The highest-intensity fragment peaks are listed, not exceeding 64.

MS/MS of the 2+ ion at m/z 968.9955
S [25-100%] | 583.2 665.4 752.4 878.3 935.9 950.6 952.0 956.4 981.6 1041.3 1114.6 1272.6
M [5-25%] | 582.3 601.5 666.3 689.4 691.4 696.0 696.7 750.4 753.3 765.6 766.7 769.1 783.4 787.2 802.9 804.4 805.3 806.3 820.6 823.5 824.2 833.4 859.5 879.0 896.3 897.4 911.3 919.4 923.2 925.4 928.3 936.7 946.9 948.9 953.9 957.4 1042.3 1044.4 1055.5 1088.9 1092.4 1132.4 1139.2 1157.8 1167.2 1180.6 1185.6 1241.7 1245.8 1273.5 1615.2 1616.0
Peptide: (ac)-AEVQLLSLW(ox)SSPYVMR (highly likely, 90%)
Modifications: acetylation on the N-terminus and oxidation on W9; Elemental formula: C88H137N21O26S; Intensity explained: 37%; Bond coverage: 6 of 15; Order not fixed by the main ion series: A1-L5, W9-S10, P12-R16
Ions assigned:
| m/z | ion |
|---|---|
| 583.2 | b5 |
| 665.4 | y5 |
| 666.3 | y5 iso1 |
| 752.4 | y6 |
| 753.3 | y6 iso1 |
| 783.4 | b7 |
| 878.3 | b8-H2O |
| 896.3 | b8 |
| 1041.3 | y8 |
| 1042.3 | y8 iso1 |
| 1185.6 | b10 |
| 1241.7 | y10 |
| 1272.6 | b11 |
| 1273.5 | b11 iso1 |

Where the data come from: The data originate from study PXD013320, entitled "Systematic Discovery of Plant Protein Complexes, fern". Species sampled: Ceratopteris richardii. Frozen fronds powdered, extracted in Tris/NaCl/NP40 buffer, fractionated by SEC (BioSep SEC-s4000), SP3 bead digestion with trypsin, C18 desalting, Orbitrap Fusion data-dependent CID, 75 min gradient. Experimental condition: run type: fraction series; material: frond extract; extract: native extract, size exclusion chromatography. Protein digestion was performed with trypsin. The measurements were made on Orbitrap Fusion. The fragment scans are low resolution (about ±0.5 m/z).